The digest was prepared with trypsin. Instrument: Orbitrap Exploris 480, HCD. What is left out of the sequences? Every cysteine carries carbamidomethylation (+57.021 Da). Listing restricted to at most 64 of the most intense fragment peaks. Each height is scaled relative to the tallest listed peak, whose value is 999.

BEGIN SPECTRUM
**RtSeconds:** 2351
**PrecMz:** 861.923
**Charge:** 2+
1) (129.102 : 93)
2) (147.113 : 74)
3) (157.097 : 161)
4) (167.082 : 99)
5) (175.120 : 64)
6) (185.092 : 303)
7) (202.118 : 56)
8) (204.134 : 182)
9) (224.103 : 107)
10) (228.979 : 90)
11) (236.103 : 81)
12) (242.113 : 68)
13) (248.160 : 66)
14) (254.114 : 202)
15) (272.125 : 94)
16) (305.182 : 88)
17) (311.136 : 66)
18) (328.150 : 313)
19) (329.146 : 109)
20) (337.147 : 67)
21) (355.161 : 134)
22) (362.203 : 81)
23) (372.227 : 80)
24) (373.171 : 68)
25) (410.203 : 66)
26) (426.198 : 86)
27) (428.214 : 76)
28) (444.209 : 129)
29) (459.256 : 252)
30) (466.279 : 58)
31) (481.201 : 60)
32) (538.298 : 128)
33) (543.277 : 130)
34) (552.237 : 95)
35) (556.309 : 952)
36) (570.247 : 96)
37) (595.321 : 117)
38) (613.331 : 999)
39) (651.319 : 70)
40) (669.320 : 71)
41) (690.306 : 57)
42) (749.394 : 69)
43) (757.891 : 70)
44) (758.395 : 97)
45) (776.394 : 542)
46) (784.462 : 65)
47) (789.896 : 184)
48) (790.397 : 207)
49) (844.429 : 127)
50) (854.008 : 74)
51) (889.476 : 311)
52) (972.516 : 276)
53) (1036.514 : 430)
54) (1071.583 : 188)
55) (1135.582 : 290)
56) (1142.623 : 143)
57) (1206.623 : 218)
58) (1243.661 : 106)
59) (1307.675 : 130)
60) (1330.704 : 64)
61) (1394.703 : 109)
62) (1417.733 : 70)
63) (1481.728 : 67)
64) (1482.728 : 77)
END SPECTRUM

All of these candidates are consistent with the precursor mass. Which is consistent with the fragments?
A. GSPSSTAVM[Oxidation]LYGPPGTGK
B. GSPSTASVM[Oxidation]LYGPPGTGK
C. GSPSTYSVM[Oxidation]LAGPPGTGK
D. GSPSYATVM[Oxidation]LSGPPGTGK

A
Counting the matched b and y ions gives 18 for A, 16 for B, 12 for C and 12 for D.

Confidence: 0.99
Peak labels:
129.102: y1-H2O
147.113: y1
157.097: int SP-CO
167.082: int SP-H2O
185.092: int SP
204.134: y2
224.103: b3-H2O
242.113: b3
254.114: int SPS-H2O
272.125: int SPS
305.182: y3
311.136: b4-H2O
329.146: b4
362.203: y4
373.171: int PSST
410.203: int PPGTG
444.209: int PSSTA
459.256: y5
538.298: y6-H2O
543.277: int PSSTAV
556.309: y6
570.247: b7-H2O
595.321: y7-H2O
613.331: y7
669.320: b8-H2O
757.891: y16-CH4SO 2+
758.395: y16-CH4SO 2+ iso1
776.394: y8
789.896: y16 2+
790.397: y16 2+ iso1
889.476: y9
972.516: y10-CH4SO
1036.514: y10
1071.583: y11-CH4SO
1135.582: y11
1142.623: y12-CH4SO
1206.623: y12
1243.661: y13-CH4SO
1307.675: y13
1330.704: y14-CH4SO
1394.703: y14
1417.733: y15-CH4SO
1481.728: y15
1482.728: y15 iso1